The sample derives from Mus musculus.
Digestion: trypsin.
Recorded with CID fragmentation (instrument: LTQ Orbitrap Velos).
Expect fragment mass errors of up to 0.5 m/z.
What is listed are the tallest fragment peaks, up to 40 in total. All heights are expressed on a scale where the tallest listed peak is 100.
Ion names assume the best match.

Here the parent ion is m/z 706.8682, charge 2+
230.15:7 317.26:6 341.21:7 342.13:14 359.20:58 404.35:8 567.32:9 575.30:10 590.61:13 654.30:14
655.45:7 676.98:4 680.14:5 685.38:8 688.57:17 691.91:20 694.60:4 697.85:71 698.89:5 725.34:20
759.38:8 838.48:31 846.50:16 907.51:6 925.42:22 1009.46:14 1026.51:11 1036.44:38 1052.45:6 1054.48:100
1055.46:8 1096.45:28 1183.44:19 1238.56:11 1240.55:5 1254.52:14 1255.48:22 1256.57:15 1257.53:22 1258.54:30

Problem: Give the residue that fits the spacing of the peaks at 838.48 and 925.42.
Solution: Delta = 86.94; match: serine (S) (residue mass 87.03).

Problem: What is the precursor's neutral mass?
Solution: 1411.722 Da, the result of (m/z minus 1.00728) times 2.

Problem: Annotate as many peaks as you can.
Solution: b8 (1054.48), precursor-H2O++ (697.85), y3 (359.20), b8-H2O (1036.44), b6 (838.48), y10 (1096.45), b7 (925.42), b5 (725.34), y8 (846.50), y9 (1009.46), y3-NH3 (342.13), b4 (654.30), b10 (1238.56), a8 (1026.51), y5 (575.30), b3 (567.32), b2 (404.35), y7 (759.38), b8 M+1 (1055.46), b4 M+1 (655.45), y3-H2O (341.21), b7-H2O (907.51), b1 (317.26)

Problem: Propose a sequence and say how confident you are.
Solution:
1. [TMT6plex]-SSYSALSEPSR	secure, 99%

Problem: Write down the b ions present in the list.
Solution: b1, b2, b3, b4, b5, b6, b7, b8 and b10.

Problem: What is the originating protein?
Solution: Enoyl-[acyl-carrier-protein] reductase, mitochondrial (Mecr, Q9DCS3), residues 32 to 42.

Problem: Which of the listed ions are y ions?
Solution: y3, y5, y7, y8, y9 and y10.

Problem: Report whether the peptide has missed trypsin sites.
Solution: It has none.